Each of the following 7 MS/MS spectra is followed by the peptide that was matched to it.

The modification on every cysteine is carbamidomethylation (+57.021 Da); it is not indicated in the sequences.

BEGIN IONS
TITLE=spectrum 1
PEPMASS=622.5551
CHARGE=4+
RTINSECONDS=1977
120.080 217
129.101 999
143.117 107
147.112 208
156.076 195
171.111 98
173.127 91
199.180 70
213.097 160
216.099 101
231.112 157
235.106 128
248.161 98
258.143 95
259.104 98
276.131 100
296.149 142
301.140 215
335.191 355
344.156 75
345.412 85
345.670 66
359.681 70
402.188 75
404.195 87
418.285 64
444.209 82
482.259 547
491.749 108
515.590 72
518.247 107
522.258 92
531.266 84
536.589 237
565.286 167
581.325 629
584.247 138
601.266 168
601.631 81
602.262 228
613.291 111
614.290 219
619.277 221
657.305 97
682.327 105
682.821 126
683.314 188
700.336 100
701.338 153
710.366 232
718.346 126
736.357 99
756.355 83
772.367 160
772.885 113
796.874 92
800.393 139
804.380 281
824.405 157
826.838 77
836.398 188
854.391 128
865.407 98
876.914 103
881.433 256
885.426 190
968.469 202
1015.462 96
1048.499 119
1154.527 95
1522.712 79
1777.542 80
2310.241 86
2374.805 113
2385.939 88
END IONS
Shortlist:
* QFQNTVVAEKDASTSGNEVFSTK (99%)
Fragment ions: F immonium 120.080; y1-H2O 129.101; internal VA-CO 143.117; y1 147.112; internal VA 171.111; internal NT 216.099; internal FS 235.106; y2 248.161; internal EK 258.143; b2-NH3 259.104; b2 276.131; y3 335.191; internal QNT 344.156; b3 404.195; internal AEKD 444.209; y4 482.259; y5 581.325; b5-H2O 601.266; b5-NH3 602.262; y12²⁺ 614.290; b5 619.277; b6-H2O 700.336; b6-NH3 701.338; y6 710.366; b6 718.346; y15²⁺ 800.393; y7 824.405; y17-NH3²⁺ 876.914; y8 881.433; y17²⁺ 885.426; y9 968.469

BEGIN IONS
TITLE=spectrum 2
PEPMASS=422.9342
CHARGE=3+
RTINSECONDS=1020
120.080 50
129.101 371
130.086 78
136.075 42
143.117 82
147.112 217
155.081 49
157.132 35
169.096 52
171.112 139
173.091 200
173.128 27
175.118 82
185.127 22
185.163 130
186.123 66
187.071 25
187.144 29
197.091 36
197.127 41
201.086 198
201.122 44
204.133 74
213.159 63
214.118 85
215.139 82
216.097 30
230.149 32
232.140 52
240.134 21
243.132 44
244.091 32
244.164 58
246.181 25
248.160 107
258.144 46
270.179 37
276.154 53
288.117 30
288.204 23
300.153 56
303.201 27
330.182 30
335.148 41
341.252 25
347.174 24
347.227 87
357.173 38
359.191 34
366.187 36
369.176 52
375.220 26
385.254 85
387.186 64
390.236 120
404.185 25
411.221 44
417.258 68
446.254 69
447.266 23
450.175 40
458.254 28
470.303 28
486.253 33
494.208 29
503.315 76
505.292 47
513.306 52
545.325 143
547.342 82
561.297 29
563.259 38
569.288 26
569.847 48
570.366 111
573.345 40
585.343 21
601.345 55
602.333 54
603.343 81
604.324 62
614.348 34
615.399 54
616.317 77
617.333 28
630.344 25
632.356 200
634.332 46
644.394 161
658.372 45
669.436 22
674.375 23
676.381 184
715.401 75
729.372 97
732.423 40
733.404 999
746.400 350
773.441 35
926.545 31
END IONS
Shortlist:
* KLVEQVGKPIR (90%)
Fragment ions: y1 175.118; y2 288.204; b3 341.252; y3 385.254; parent-NH3³⁺ 417.258; y9²⁺ 513.306; y10²⁺ 569.847; y5 570.366; y6 669.436; y8 926.545

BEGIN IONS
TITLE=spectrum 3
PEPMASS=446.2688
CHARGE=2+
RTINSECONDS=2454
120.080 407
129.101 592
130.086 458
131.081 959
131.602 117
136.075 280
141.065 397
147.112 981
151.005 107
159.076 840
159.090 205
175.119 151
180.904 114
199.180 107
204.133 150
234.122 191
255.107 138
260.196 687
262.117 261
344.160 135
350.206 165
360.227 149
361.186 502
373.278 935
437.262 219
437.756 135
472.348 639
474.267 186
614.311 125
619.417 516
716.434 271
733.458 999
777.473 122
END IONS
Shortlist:
* GTNFVLLK (99%)
Fragment ions: F immonium 120.080; y1-H2O 129.101; y1-NH3 130.086; a2 131.081; b2-H2O 141.065; y1 147.112; b2 159.076; internal NF-CO 234.122; b3-H2O 255.107; y2 260.196; internal NF 262.117; internal FVL 360.227; internal NFV 361.186; y3 373.278; parent-H2O²⁺ 437.262; parent-NH3²⁺ 437.756; y4 472.348; internal NFVL 474.267; y5 619.417; y6-NH3 716.434; y6 733.458

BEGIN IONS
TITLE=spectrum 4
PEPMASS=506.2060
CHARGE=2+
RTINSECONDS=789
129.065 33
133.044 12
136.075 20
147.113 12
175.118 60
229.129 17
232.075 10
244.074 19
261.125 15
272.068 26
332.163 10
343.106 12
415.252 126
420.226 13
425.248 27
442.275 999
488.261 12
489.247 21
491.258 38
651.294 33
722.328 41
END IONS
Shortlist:
* ECACACLK (90%)
Fragment ions: C(cam) immonium 133.044; y1 147.113; b2-H2O 272.068; b3-H2O 343.106; y3 420.226; y4 491.258; y5 651.294; y6 722.328

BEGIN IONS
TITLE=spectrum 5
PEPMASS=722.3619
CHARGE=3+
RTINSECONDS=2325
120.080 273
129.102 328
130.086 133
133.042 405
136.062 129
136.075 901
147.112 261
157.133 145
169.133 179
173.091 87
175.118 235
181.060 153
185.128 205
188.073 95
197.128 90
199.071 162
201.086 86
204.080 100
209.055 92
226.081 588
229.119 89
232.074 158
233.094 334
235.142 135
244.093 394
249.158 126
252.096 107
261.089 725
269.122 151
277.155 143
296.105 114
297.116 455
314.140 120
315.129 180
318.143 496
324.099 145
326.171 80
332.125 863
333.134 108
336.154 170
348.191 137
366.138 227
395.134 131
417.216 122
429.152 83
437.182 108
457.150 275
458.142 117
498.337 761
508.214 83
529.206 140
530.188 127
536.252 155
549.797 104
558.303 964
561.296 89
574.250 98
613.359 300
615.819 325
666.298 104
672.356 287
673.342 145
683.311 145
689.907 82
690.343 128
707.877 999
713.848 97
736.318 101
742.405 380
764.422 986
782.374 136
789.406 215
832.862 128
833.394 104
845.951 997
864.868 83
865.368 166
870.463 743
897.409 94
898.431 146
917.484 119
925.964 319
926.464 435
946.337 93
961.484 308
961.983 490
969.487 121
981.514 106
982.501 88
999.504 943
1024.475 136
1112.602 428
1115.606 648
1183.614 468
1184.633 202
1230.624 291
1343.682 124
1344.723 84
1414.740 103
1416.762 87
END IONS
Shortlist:
* ENACYLALDPTKVENNSVK (90%)
Fragment ions: y1-H2O 129.102; y1-NH3 130.086; C(cam) immonium 133.042; Y immonium 136.075; y1 147.112; b2-H2O 226.081; b2 244.093; b3-H2O 297.116; b3 315.129; internal LDP 326.171; internal YLA 348.191; internal ACY 395.134; internal CYL 437.182; b4-H2O 457.150; y10-NH3²⁺ 549.797; y10²⁺ 558.303; y5 561.296; y11²⁺ 615.819; y12²⁺ 672.356; y6 690.343; y13²⁺ 707.877; y14²⁺ 764.422; y7 789.406; y15²⁺ 845.951; y16²⁺ 925.964; y16²⁺+i 926.464; y17²⁺ 961.484; y17²⁺+i 961.983; y10 1115.606; y11 1230.624; y13 1414.740

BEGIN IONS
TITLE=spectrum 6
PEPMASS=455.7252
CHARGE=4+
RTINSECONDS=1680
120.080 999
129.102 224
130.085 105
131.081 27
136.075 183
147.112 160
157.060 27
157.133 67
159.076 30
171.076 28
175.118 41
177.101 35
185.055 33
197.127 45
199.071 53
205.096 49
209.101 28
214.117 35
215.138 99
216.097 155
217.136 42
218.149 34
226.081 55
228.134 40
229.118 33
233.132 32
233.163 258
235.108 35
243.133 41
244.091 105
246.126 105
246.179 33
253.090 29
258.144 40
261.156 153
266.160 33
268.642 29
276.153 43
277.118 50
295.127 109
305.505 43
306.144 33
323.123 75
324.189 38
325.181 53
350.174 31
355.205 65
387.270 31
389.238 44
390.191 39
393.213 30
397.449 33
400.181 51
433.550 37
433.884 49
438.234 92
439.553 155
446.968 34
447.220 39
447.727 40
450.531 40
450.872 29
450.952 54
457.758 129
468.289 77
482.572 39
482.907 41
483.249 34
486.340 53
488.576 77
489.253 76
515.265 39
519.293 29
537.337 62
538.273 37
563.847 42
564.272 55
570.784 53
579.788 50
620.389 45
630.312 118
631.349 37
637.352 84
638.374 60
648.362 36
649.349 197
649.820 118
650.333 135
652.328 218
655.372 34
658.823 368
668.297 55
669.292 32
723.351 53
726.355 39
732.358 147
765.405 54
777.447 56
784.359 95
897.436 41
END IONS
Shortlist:
* NEIFGTEDHKPYLEK (99%)
Fragment ions: F immonium 120.080; y1-H2O 129.102; y1-NH3 130.085; internal GT-CO 131.081; Y immonium 136.075; y1 147.112; internal GT 159.076; internal FG-CO 177.101; internal FG 205.096; internal EI-CO 215.138; a2 216.097; b2-H2O 226.081; internal IF-CO 233.163; internal EI 243.133; b2 244.091; internal DH 253.090; y2-H2O 258.144; internal IF 261.156; internal HK 266.160; y2 276.153; y7³⁺ 305.505; internal FGT 306.144; y5²⁺ 325.181; y3 389.238; y11³⁺ 439.553; internal EIFG 447.220; y7²⁺ 457.758; y12³⁺ 488.576; y8²⁺ 515.265; y9-H2O²⁺ 570.784; y9²⁺ 579.788; y10²⁺ 630.312; y5-H2O 631.349; y5 649.349; y11-H2O²⁺ 649.820; y11²⁺ 658.823; y12-H2O²⁺ 723.351; y12²⁺ 732.358; y6 777.447

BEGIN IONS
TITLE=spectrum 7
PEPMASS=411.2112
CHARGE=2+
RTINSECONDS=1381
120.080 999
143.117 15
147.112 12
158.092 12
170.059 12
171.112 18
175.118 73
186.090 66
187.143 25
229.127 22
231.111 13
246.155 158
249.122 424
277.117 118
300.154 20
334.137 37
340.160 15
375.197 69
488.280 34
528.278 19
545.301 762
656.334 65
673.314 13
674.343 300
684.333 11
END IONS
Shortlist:
* FEGLEAR (99%)
Fragment ions: F immonium 120.080; internal GL-CO 143.117; y1-NH3 158.092; internal GL 171.112; y1 175.118; y2-NH3 229.127; y2 246.155; a2 249.122; b2 277.117; internal EGL 300.154; b3 334.137; y3 375.197; y4 488.280; y5-NH3 528.278; y5 545.301; y6-H2O 656.334; y6 674.343

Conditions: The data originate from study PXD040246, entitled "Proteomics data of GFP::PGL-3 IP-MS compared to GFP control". Sampled organism(s): Caenorhabditis elegans. The sample: material: embryos; treatment: heat stress (26 °C); extract: GFP-Trap immunoprecipitation. Digestion: trypsin. Acquisition: HCD on Orbitrap Exploris 480.